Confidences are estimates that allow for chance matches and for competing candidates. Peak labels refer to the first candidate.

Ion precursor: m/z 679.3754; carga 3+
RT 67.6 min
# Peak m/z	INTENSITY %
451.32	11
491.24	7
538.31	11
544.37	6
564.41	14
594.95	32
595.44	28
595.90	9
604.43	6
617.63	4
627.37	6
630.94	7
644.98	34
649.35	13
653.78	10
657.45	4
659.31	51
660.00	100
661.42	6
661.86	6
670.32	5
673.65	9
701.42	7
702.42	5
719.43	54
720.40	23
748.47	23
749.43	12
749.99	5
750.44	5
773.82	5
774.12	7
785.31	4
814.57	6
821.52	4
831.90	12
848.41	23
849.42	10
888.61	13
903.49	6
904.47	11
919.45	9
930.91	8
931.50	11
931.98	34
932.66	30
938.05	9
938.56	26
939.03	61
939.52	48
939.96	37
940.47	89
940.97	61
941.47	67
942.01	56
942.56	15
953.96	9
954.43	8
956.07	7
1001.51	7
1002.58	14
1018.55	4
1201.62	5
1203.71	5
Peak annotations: 538.31 [y4]; 748.47 [y6 +PL]; 904.47 [y7 +R]; 594.95 [y11^2]; 659.31 [y12^2 +E]; 491.24 [b2 +[+304.2071]-GE]; 604.43 [b3 +L]; 719.43 [b4 +D]; 848.41 [b5 +E]; 919.45 [b6 +A]; 644.98 [b10^2]; 749.99 [b12^2 +PL]; 831.90 [b13^2 +Y]; 931.98 [b15^2 +LS]; 701.42 [b4-H2O]; 673.65 [p-H2O^3]; 720.40 [b4 isotope]; 749.43 [y6 isotope]; 849.42 [b5 isotope]
Candidate: [+304.2071]-GELDEAVGGRPLYLSR [high, 99%]
Error: +1.0 ppm; Explained intensity: 30%; Protein: Exoenzymes regulatory protein AepA in lipid-linked oligosaccharide synthesis cluster (KY5_1166c, A0A291Q3Y6); Protein positions: 143-158; Order not fixed by the main ion series: G1-E2, V7-G9, P11-L12, L14-S15

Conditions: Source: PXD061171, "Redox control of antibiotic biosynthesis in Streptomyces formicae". Origin (species): Streptomyces formicae. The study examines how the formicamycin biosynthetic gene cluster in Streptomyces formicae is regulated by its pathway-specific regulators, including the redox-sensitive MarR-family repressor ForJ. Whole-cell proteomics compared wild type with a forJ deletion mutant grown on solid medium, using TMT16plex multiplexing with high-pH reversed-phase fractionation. Sample conditions: material: whole-cell biomass; medium: SFM agar; time: 5 days growth. For digestion, trypsin was used. The instrument in this experiment was Orbitrap Eclipse; ions were fragmented by CID. Fragment m/z values are accurate only to about 0.5.